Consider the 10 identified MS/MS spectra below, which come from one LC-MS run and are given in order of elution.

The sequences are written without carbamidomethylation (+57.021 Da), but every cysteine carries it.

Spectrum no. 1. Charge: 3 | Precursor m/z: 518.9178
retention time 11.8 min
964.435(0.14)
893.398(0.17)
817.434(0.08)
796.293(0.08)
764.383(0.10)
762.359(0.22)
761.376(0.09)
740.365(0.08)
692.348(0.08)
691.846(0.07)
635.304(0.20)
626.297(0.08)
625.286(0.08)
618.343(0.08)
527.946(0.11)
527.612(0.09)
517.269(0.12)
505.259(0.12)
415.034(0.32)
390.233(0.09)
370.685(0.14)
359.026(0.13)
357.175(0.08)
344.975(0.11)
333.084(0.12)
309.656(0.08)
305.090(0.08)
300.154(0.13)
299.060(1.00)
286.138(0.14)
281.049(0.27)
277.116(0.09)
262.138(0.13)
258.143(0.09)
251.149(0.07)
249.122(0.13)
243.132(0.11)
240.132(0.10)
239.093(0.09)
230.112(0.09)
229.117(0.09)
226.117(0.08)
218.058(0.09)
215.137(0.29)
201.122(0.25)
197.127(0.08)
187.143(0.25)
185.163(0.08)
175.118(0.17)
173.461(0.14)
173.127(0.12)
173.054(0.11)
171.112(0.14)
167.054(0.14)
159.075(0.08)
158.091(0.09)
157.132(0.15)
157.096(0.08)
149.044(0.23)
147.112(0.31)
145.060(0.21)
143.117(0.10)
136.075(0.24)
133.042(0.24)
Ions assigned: 147.112 y1+ +K, 262.138 y2+ +D, 390.233 y3+ +K, 505.259 y4+ +D, 618.343 y5+ +I, 817.434 y7+ +AQ, 635.304 y11++, 691.846 y12++ +I, 173.054 b2+ +GD, 286.138 b3+ +I, 357.175 b4+ +A, 626.297 y11-H2O++, 145.060 a2+, 258.143 a3+, 300.154 internal DIA, 692.348 y12++ isotope
Candidate: GDIADHEAQIDKDK - confident
Stretches of unproven order: G1-D2, D5-E7, A8-Q9

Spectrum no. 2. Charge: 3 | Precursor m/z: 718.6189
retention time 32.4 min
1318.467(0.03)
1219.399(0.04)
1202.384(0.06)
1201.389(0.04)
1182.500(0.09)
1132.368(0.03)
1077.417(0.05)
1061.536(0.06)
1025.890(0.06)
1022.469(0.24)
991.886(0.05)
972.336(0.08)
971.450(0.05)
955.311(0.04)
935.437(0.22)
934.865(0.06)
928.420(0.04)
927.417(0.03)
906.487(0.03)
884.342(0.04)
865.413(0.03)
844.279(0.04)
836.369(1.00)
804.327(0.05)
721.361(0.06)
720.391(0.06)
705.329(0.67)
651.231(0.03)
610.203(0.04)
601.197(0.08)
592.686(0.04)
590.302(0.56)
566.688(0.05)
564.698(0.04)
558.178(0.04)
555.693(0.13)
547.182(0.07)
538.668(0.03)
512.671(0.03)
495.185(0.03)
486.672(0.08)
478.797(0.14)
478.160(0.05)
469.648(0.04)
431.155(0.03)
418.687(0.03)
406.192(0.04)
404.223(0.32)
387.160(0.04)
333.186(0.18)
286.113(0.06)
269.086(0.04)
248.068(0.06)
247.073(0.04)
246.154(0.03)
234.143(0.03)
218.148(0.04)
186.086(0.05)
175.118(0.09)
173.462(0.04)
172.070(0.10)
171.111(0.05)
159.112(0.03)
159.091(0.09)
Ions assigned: 175.118 y1+ +R, 246.154 y2+ +A, 333.186 y3+ +S, 404.223 y4+ +A, 590.302 y5+ +W, 705.329 y6+ +D, 836.369 y7+ +M, 418.687 y7++, 935.437 y8+ +V, 1022.469 y9+ +S, 1182.500 y10+ +C, 804.327 y13++ +HCQ, 884.342 y14++ +C, 934.865 y15++ +T, 991.886 y16++ +N, 172.070 b2+ +NG, 286.113 b3+ +N, 387.160 b4+ +T, 844.279 b7+ +CHC, 972.336 b8+ +Q, 486.672 b8++, 1132.368 b9+ +C, 566.688 b9++, 1219.399 b10+ +S, 610.203 b10++, 1318.467 b11+ +V, 269.086 b3-NH3+, 955.311 b8-NH3+, 478.160 b8-NH3++, 558.178 b9-NH3++, 1201.389 b10-H2O+, 601.197 b10-H2O++, 1077.417 precursor++, 247.073 internal MD, 248.068 internal CS, 159.091 imm(W)
Candidate: NGNTCHCQCSVMDWASAR - confident
Stretches of unproven order: N1-G2, H6-C7

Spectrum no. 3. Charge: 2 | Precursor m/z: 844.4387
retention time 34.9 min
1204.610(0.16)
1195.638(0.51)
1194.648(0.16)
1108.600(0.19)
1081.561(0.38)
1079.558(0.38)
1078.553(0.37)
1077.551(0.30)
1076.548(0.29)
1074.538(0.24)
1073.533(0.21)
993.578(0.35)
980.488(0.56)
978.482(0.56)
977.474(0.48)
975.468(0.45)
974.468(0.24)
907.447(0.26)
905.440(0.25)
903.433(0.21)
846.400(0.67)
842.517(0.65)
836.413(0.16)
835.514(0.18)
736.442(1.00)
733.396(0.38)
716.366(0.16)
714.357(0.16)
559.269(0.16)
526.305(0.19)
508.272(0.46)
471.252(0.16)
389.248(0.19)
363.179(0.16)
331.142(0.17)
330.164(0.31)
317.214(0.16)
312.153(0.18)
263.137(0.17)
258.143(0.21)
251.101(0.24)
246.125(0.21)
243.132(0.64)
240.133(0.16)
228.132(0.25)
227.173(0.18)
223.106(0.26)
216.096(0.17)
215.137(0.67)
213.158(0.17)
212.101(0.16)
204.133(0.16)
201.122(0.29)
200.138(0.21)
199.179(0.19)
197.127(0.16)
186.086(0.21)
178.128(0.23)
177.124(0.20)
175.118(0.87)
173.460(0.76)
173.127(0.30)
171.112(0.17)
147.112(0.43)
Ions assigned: 175.118 y1+ +R, 389.248 y3+ +TL, 526.305 y4+ +H, 736.442 y6+ +PL, 835.514 y7+ +V, 993.578 y9+ +GT, 1108.600 y10+ +D, 1195.638 y11+ +S, 243.132 b2+ +IE, 330.164 b3+ +S, 714.357 y13-H2O++, 312.153 b3-H2O+, 215.137 a2+, 240.133 internal GTV-H2O, 258.143 internal GTV
Candidate: IESYSDGTVPLHTLR - confident
Stretches of unproven order: I1-E2, G7-T8, P10-L11, T13-L14

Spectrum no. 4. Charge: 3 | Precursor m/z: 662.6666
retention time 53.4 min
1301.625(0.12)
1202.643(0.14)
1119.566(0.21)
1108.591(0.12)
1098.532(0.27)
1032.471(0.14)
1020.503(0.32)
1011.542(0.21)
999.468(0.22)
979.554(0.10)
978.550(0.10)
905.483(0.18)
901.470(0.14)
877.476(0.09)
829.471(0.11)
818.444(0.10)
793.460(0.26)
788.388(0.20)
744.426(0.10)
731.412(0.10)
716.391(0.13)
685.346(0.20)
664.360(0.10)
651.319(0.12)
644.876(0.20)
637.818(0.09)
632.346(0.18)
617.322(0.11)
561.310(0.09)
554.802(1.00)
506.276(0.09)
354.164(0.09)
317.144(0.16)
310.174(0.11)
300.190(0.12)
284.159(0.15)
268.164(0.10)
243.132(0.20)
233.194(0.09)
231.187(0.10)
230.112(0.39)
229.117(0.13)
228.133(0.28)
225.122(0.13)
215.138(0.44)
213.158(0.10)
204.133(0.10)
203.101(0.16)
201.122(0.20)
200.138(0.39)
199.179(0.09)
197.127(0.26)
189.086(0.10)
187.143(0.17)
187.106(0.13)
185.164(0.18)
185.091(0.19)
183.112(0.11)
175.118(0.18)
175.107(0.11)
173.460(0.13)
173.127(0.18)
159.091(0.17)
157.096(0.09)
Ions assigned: 788.388 y6+, 901.470 y7+ +L, 1301.625 y11+, 651.319 y11++, 200.138 b2+ +AK, 685.346 b6+, 183.112 b2-NH3+
Candidate: AKEDLQPSDTLEDLFHK - probable
Stretches of unproven order: A1-K2, E3-Q6, P7-T10, E12-K17

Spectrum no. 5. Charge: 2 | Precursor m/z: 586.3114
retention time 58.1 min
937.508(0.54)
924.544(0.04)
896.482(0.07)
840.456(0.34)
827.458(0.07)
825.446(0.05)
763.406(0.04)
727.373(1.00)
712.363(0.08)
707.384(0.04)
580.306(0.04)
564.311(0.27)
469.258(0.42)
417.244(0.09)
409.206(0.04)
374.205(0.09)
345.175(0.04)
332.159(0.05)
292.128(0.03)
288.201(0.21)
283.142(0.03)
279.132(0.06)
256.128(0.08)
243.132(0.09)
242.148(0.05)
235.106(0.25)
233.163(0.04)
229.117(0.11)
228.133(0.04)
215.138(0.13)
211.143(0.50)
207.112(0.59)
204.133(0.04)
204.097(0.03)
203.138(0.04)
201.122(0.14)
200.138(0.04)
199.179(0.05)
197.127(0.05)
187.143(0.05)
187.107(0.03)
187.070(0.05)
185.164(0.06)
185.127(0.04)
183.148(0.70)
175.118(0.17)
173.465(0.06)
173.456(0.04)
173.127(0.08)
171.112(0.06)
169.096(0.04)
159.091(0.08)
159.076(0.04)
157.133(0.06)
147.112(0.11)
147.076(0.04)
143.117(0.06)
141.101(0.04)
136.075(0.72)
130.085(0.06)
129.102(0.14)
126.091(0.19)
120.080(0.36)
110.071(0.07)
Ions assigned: 175.118 y1+ +R, 288.201 y2+ +L, 417.244 y3+ +E, 564.311 y4+ +F, 727.373 y5+ +Y, 840.456 y6+ +I, 937.508 y7+ +P, 469.258 y7++, 235.106 b2+ +YA, 332.159 b3+ +P, 207.112 a2+, 141.101 internal AP-CO, 169.096 internal AP, 183.148 internal PI-CO, 211.143 internal PI, 215.138 internal EL-CO, 243.132 internal EL, 374.205 internal PIY, 120.080 imm(F), 136.075 imm(Y)
Candidate: YAPIYFELR - confident
Stretches of unproven order: Y1-A2

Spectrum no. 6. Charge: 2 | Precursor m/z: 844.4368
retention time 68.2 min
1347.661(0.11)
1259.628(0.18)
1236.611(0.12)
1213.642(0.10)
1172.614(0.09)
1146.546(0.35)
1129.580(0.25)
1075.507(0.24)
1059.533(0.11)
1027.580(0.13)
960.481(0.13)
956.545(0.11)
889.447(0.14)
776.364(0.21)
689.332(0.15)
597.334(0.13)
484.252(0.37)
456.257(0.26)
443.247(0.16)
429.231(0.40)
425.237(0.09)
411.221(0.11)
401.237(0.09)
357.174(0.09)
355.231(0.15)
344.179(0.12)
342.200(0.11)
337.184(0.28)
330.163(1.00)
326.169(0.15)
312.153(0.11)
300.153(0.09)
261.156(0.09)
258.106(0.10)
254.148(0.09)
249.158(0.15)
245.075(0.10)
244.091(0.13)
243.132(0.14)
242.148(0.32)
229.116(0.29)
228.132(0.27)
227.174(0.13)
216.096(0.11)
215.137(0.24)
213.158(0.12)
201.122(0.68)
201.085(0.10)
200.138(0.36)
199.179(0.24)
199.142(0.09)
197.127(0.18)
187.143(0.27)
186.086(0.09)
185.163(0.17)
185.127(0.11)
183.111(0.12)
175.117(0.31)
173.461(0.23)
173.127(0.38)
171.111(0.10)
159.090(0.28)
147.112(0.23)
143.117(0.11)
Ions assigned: 147.112 y1+ +K, 689.332 y6+, 1146.546 y11+, 1259.628 y12+ +I, 201.122 b2+ +SL, 330.163 b3+ +E, 429.231 b4+ +V, 183.111 b2-H2O+, 312.153 b3-H2O+, 411.221 b4-H2O+, 173.127 a2+, 401.237 a4+, 242.148 internal LAG, 300.153 internal DAL, 342.200 internal LEV
Candidate: SLEVISDALAGFNHSK - probable
Stretches of unproven order: S1-L2, S6-A10, G11-S15

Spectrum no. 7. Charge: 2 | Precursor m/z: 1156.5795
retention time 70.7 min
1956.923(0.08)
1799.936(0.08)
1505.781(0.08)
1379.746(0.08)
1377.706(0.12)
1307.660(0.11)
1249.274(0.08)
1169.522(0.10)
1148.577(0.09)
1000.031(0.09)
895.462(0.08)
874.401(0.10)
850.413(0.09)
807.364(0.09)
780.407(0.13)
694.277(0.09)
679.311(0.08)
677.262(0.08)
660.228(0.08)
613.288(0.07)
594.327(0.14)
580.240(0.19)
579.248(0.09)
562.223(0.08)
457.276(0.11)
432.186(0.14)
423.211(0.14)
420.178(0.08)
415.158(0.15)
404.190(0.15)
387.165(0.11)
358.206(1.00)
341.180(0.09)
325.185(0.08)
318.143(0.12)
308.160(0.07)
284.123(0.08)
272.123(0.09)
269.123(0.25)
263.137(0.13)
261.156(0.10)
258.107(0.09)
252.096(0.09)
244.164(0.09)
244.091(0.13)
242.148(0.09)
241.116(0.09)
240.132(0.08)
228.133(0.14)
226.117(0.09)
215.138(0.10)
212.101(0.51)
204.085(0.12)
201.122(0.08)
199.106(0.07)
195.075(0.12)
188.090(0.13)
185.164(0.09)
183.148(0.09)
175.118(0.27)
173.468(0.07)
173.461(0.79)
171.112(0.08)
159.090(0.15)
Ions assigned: 261.156 y2+ +NK, 358.206 y3+ +P, 457.276 y4+ +V, 594.327 y5+ +H, 780.407 y6+ +W, 1377.706 y12+, 1505.781 y13+ +Q, 212.101 b2+ +NP, 269.123 b3+ +G, 432.186 b4+ +Y, 579.248 b5+ +F, 694.277 b6+ +D, 807.364 b7+ +I, 341.180 y3-NH3+, 195.075 b2-NH3+, 252.096 b3-NH3+, 415.158 b4-NH3+, 562.223 b5-NH3+, 677.262 b6-NH3+, 404.190 a4+, 171.112 internal LG, 228.133 internal NL, 242.148 internal IQ, 244.091 internal EN, 318.143 internal PGY, 423.211 internal WHV, 580.240 internal PGYFD, 159.090 imm(W)
Candidate: NPGYFDIQAENLGIWHVPNK - confident
Stretches of unproven order: N1-P2, A9-I14, N19-K20

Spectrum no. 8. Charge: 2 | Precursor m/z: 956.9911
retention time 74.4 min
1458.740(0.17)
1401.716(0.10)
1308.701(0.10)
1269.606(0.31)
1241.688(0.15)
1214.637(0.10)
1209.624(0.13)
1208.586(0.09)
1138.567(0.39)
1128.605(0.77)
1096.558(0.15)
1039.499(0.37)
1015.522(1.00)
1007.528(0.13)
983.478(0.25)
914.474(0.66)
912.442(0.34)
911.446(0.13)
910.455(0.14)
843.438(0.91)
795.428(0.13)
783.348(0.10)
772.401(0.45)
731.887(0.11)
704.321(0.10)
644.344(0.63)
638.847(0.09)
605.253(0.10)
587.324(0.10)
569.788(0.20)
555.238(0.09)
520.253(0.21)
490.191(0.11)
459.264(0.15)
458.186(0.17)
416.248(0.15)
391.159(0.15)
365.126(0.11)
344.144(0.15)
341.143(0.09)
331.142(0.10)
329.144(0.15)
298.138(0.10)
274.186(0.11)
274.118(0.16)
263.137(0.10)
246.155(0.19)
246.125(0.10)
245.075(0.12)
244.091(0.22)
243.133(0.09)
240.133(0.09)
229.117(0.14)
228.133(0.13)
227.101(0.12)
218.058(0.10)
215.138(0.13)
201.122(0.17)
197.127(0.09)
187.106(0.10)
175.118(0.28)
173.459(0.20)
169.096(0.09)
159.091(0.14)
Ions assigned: 912.442 y7+, 983.478 y8+ +A, 1096.558 y9+ +I, 329.144 b3+ +DVN, 458.186 b4+ +E, 605.253 b5+ +F, 704.321 b6+ +V, 187.106 a2+
Candidate: DVNEFVIIAPDNYIYK - probable
Stretches of unproven order: D1-N3, P10-K16

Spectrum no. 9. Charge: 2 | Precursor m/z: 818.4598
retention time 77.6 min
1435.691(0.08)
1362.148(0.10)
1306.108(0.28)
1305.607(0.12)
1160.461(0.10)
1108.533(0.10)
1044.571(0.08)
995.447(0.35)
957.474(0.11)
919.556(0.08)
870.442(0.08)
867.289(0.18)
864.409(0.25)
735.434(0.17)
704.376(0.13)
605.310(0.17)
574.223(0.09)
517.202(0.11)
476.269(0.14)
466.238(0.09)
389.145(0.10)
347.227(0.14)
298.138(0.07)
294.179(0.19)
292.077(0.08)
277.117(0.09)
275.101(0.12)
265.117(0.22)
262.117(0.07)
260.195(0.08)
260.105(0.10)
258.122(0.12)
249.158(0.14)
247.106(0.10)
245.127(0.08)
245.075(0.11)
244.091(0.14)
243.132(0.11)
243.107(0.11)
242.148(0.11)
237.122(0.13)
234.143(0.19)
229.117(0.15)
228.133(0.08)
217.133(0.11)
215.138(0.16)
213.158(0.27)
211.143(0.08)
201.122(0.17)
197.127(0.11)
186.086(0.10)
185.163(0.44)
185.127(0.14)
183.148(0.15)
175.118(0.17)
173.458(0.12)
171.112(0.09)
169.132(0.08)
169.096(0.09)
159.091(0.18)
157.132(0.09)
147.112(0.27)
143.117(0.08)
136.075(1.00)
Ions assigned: 147.112 y1+ +K, 260.195 y2+ +L, 735.434 y6+, 919.556 y8+ +AI, 213.158 b2+ +LV, 185.163 a2+
Candidate: LVENFNAIFNTILK - probable
Stretches of unproven order: L1-V2, E3-N6, A7-I8, F9-I12

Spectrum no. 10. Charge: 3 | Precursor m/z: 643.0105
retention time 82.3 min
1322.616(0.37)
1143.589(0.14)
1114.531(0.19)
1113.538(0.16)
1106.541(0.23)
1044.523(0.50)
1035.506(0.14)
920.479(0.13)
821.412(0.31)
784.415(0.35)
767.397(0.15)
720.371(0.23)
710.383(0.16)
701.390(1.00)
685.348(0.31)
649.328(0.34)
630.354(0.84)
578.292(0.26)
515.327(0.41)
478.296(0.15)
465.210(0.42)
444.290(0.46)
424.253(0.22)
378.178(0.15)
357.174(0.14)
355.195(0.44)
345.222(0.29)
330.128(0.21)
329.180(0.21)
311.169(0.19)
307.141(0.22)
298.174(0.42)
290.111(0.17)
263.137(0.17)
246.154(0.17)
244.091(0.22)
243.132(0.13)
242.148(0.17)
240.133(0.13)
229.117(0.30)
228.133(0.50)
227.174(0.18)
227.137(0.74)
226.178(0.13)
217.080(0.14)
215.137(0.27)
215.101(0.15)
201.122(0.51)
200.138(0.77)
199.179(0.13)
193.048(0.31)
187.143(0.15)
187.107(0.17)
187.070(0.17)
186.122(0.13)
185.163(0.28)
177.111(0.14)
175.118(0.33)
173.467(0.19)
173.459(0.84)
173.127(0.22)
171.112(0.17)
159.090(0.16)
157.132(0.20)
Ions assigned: 175.118 y1+ +R, 246.154 y2+ +A, 345.222 y3+ +V, 444.290 y4+ +V, 515.327 y5+ +A, 630.354 y6+ +D, 701.390 y7+ +A, 1044.523 y10+ +DDI, 1143.589 y11+ +V, 228.133 b2+ +NL, 329.180 b3+ +T, 685.348 b6+ +LDQ, 784.415 b7+ +V, 1113.538 b10+ +VDD, 311.169 b3-H2O+, 424.253 b4-H2O+, 200.138 a2+, 330.128 internal VDD, 357.174 internal LDQ
Candidate: NLTLDQVVDDIADAVVAR - confident
Stretches of unproven order: N1-L2, L4-Q6

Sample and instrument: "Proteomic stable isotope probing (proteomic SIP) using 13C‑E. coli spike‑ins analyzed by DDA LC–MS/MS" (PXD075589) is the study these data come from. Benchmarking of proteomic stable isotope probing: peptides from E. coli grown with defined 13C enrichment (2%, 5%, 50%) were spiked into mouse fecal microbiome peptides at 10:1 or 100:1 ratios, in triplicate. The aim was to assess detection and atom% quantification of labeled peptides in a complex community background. The proteins were cleaved with trypsin. Tandem mass spectra were obtained on Orbitrap Fusion by means of HCD fragmentation.